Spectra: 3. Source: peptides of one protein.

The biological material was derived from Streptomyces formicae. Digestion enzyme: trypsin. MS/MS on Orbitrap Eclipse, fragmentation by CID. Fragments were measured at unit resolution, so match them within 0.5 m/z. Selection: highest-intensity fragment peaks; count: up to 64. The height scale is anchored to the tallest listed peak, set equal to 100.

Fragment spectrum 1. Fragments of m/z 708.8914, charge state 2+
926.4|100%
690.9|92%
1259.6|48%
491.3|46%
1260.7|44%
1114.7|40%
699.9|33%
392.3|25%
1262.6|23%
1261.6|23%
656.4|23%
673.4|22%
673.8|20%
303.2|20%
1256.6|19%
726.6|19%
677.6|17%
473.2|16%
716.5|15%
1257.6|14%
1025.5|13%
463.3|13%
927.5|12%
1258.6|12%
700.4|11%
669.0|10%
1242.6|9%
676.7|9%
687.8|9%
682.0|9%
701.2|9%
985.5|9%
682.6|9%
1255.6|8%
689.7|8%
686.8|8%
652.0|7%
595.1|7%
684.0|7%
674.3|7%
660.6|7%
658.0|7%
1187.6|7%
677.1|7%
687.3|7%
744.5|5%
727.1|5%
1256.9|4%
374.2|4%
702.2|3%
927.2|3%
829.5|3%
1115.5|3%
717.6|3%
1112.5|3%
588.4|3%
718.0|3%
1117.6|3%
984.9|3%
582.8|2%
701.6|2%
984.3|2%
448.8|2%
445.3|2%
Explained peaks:
y2 303.2
y7 829.5
y8 926.4
y9 1025.5
b1 392.3
b2 491.3
b3 588.4
b4 716.5
b7 985.5
b8 1114.7
b9 1242.6
b2-H2O 473.2
a2 463.3
precursor-H2O 2+ 699.9
b4 iso1 717.6
b8 iso1 1115.5
Putative IDs:
#1 (+304.21)-SVPQPTAEQR, 0.99

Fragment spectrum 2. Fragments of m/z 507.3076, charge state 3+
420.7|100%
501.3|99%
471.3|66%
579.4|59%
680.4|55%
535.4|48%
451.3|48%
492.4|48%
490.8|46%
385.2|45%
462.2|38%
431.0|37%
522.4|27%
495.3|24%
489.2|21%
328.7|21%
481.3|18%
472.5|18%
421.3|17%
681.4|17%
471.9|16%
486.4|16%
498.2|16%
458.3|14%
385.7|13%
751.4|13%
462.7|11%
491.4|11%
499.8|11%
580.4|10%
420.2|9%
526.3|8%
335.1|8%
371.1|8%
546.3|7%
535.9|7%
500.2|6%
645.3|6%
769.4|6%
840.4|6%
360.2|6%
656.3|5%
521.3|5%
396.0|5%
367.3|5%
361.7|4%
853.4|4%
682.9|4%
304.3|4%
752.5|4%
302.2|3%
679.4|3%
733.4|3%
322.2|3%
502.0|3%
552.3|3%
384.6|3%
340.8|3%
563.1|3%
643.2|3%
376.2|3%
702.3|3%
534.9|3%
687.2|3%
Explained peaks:
y1 451.3
y2 522.4
y3 579.4
y4 680.4
y4 2+ 340.8
y5 751.4
b3 656.3
b3 2+ 328.7
b4 769.4
b4 2+ 385.2
b5 840.4
b5 2+ 420.7
b6 2+ 471.3
b7 2+ 499.8
b8 2+ 535.4
b8-H2O 2+ 526.3
precursor-H2O 3+ 501.3
y3 iso1 580.4
y4 iso1 681.4
y5 iso1 752.5
Putative IDs:
#1 (+304.21)-VHDLATGAK(+304.21), 0.99

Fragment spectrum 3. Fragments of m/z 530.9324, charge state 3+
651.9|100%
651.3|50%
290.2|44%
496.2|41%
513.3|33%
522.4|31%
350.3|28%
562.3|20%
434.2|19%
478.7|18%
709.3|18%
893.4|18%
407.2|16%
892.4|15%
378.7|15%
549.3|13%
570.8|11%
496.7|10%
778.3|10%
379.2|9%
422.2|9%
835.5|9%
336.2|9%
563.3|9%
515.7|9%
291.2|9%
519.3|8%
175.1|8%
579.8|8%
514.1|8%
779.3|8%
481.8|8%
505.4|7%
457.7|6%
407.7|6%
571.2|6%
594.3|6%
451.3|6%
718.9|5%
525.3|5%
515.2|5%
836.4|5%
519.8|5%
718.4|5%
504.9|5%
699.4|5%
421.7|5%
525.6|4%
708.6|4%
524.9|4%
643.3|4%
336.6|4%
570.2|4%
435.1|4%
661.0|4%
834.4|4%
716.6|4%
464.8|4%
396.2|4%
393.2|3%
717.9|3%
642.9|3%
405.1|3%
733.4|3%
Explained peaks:
y1 175.1
y2 290.2
y3 405.1
y6 778.3
y7 835.5
y8 892.4
y9 2+ 515.7
b1 434.2
b2 562.3
b3 699.4
b3 2+ 350.3
b4 2+ 378.7
b5 2+ 407.2
b9 2+ 651.3
b10 2+ 709.3
b6-NH3 893.4
y10-NH3 2+ or y10-H2O 2+ 570.8
b1 iso1 435.1
b2 iso1 563.3
y7 iso1 836.4
Putative IDs:
#1 (+304.21)-EQHGGPYLDDR, 0.99

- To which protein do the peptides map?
  DUF2252 domain-containing protein (KY5_2043, A0A291Q5P5).

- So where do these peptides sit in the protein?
  SVPQPTAEQR (2-11), EQHGGPYLDDR (63-73), VHDLATGAK (153-161).

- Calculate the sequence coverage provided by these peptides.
  7% of the protein: 30 of 442 residues.